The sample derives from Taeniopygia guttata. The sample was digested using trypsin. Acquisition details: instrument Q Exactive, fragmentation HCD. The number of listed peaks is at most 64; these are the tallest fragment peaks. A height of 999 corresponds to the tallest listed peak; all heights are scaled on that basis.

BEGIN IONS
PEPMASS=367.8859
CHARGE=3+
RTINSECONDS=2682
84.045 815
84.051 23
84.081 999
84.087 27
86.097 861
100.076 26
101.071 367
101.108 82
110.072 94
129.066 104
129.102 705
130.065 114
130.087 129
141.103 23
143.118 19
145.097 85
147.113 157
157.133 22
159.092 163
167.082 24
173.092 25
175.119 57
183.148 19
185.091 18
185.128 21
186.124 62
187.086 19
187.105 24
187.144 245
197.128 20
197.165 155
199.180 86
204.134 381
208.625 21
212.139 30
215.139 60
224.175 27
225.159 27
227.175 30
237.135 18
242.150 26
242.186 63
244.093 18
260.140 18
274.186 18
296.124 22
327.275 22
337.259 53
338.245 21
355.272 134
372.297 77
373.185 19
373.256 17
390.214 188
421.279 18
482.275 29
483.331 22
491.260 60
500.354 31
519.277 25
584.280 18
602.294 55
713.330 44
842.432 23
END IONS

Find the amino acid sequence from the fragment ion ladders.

The precursor, m/z 367.8859 with charge state 3+, has neutral mass 1100.636 Da.

We read the y series from the C-terminus, starting from water plus a proton (19.018):
y1 147.113: +128.095 = K
y2 204.134: +57.021 = G
y3 390.214: +186.080 = W
y4 491.260: +101.046 = T
The whole peptide (MH+) lies 610.38 above the last y ion, matching an unresolved gap

b ladder, starting at 1.007 for a proton, read from the N-terminus:
b2 242.186: +241.179 = a gap, perhaps K + L/I
b3 355.272: +113.086 = L/I
b4 483.331: +128.059 = Q

Given the precursor mass, the b ion at 483.331 and the y ion at 491.260 break bonds that are 128.06 apart: Q

Sequence with mass gaps: <241.179>LQQTWGK. I and L are not distinguished.

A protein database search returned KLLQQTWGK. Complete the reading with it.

KL weighs 241.179, for the gap of 241.179.
Calculated mass 1100.634 Da; observed 1100.636 Da.

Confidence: high
Matched peaks: 147.113 = y1, 204.134 = y2, 390.214 = y3, 491.260 = y4, 242.186 = b2, 355.272 = b3, 483.331 = b4, 129.102 = y1-H2O, 130.087 = y1-NH3, 186.124 = y2-H2O, 187.105 = y2-NH3, 373.185 = y3-NH3, 602.294 = y5-NH3, 224.175 = b2-H2O, 225.159 = b2-NH3, 337.259 = b3-H2O, 338.245 = b3-NH3, 101.108 = a1, 327.275 = a3, 84.045 = Q-NH3 immonium, 84.081 = K-NH3 immonium, 86.097 = L/I immonium, 101.071 = Q immonium, 159.092 = W immonium